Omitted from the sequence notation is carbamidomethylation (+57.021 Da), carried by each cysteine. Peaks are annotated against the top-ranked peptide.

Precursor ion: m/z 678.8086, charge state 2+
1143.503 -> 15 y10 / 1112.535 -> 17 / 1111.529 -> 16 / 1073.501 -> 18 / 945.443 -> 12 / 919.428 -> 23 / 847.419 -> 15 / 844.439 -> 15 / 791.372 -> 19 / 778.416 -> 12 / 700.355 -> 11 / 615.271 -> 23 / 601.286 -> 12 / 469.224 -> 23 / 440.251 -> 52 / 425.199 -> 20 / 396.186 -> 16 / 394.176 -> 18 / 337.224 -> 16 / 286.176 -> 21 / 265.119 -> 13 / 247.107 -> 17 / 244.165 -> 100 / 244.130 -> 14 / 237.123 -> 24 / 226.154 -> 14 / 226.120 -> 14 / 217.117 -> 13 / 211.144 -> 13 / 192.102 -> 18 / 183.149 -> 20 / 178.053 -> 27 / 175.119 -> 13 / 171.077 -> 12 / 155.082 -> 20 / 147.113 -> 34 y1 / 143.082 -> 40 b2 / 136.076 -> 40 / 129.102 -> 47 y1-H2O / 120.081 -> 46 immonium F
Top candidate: AAAGGTEDDQFFK [90%]
Formula: C59H85N15O22; Calculated mass: 1355.5994 Da; Explained intensity: 20%; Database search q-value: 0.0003; Measured neutral mass: 1355.603 Da; Residues the ladder does not order: G4-F12

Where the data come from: The sample was prepared from Sporothrix sp. Digest: trypsin. The spectra come from Orbitrap Exploris 480, and fragmentation was by HCD.